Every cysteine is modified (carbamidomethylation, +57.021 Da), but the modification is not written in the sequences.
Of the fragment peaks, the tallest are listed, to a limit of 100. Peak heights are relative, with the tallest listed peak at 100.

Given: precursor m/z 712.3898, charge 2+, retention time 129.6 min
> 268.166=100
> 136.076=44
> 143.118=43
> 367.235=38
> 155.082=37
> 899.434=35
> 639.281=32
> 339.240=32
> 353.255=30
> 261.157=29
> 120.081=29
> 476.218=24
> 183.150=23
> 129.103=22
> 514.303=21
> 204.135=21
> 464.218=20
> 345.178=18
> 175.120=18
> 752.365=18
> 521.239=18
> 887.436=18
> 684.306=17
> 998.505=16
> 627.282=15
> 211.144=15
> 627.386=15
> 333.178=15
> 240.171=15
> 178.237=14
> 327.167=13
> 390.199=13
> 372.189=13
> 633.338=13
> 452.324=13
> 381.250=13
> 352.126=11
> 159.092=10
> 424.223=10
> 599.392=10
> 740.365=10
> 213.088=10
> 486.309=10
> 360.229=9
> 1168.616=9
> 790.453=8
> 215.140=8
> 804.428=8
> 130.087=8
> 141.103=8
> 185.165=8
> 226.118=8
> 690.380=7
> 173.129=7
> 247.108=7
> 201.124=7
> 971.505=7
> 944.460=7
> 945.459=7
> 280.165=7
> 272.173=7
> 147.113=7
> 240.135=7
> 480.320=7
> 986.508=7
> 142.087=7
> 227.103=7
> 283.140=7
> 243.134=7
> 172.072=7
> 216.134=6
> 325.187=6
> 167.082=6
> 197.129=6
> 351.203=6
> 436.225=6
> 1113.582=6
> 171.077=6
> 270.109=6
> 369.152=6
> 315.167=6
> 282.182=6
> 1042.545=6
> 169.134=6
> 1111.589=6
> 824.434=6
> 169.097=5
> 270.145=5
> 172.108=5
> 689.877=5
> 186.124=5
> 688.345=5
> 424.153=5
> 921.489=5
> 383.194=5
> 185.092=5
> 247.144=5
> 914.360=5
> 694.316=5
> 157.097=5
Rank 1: LPGLVFLYMEKN
How sure: firm
Modifications: none | Formula: C68H106N14O17S | Calculated monoisotopic mass: 1422.7581 Da | Matched intensity: 40% | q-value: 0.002 | Protein: Prolargin (PRELP, P51888) | Organism: Homo sapiens | Observed mass: 1422.765 Da
Annotation: Imm-F at 120.081; Imm-Y at 136.076; a2 at 183.150; b2 at 211.144; a3 at 240.171; y2 at 261.157; b3 at 268.166; a4 at 353.255; int(LVF) at 360.229; int(PGLV) at 367.235; y3-H2O at 372.189; b4 at 381.250; y3 at 390.199; int(YME) at 424.153; int(FLY) at 424.223; a5 at 452.324; y7-NH3++ at 464.218; b5 at 480.320; int(PGLVF) at 514.303; y4 at 521.239; a6 at 599.392; b6 at 627.386; y5 at 684.306; y7 at 944.460; y7 M+1 at 945.459

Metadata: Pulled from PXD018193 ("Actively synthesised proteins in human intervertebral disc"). Origin (species): Homo sapiens. Sample conditions: material: annulus fibrosus; clinical group: adolescent idiopathic scoliosis (young, non-degenerated); treatment: ex vivo explant culture with heavy arginine and lysine in hypoxia (1% oxygen); time: 7 days; medium: arginine- and lysine-free alpha-MEM with 10% dialysed FBS, Arg6 and Lys4. Cleavage enzyme: trypsin. How were the spectra acquired? On Orbitrap Fusion Lumos, using HCD.